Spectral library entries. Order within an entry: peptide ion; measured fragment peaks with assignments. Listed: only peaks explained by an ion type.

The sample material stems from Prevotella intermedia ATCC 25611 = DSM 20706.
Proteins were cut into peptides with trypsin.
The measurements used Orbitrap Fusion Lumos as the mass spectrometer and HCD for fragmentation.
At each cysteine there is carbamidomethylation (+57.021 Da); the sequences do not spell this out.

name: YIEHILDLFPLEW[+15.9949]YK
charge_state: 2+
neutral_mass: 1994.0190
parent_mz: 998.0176
mz_array: [110.071,129.102,136.076,147.112,249.160,277.155,310.176,340.188,494.241,512.253,515.262,542.260,543.257,628.348,641.295,656.341,833.420,851.432,884.452,980.493,1144.603,1145.596,1339.694]
intensity_array: [35,11,31,12,33,19,20,25,45,14,40,35,67,22,15,34,19,100,34,15,29,30,41]
label: ["Imm-H","y1-H2O","Imm-Y","y1","a2","b2","y2","internal PLE","y3-H2O","y3","a4","internal PLEW[+15.9949]","b4","a5","y4","b5","y6-H2O","y6","b7","y7-H2O","b9","b9+i","y10"]
Certainty: 0.90

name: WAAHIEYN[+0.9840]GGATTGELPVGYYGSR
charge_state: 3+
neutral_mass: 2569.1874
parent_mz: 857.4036
mz_array: [110.071,136.075,159.076,159.091,169.133,175.119,187.071,197.128,254.149,288.119,319.173,417.212,449.724,465.210,466.221,482.236,506.263,550.743,551.308,579.303,586.260,627.780,636.788,637.288,645.301,678.306,678.805,702.320,706.814,708.346,801.389,871.409,880.429,898.442,986.438,1011.526,1100.477,1140.570,1143.522,1171.516,1197.590,1254.555,1272.562,1298.634,1452.703,1559.669,1560.672,1672.753,1673.759]
intensity_array: [3,5,4,6,7,3,3,4,3,5,3,2,10,2,5,6,2,3,2,6,2,4,2,3,3,4,4,23,3,6,9,4,3,100,6,12,9,5,3,11,13,3,4,8,2,4,5,2,2]
label: ["Imm-H","Imm-Y","internal TG","Imm-W","internal PV-CO","y1","internal GE","internal PV","internal PVG","internal TGE","y3","internal PVGY","y8^2","y4-NH3","b4","y4","y9^2","b10^2","a5","b5","b11^2","b12-H2O^2","b12^2","b12^2+i","y5","b13-H2O^2","b13-H2O^2+i","y6","b14-H2O^2","b6","y7","b7","y8-H2O","y8","b8","y9","b10","y10","a11","b11","y11","b12-H2O","b12","y12","y14-H2O","b15","b15+i","b16","b16+i"]
Certainty: 0.99

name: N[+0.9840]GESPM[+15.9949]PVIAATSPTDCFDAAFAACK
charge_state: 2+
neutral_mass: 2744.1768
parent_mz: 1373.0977
mz_array: [197.129,245.096,307.144,310.213,371.119,378.181,381.249,389.130,441.217,449.218,486.183,554.301,569.220,596.287,615.209,625.340,633.218,667.324,736.263,738.361,765.337,811.326,829.342,853.389,878.427,942.424,1160.485,1275.521,1276.534,1473.613,1560.649,1661.695,1732.734,1803.768,1916.854]
intensity_array: [13,100,37,15,9,30,14,10,48,26,13,31,27,34,23,15,47,24,26,46,16,15,25,20,17,21,29,9,14,77,38,29,30,62,17]
label: ["internal PV","internal PM[+15.9949]","y2","internal PVI","b4-H2O","y3","internal PVIA","b4","internal PM[+15.9949]PV","y4","b5","internal PM[+15.9949]PVI","b6-CH4SO","y5","b6-H2O","internal PM[+15.9949]PVIA","b6","y6","internal PTDCFD","y7","b8-CH4SO","b8-H2O","b8","y8","b9-CH4SO","b9","y10","y11","y11+i","y13","y14","y15","y16","y17","y18"]
Certainty: 0.98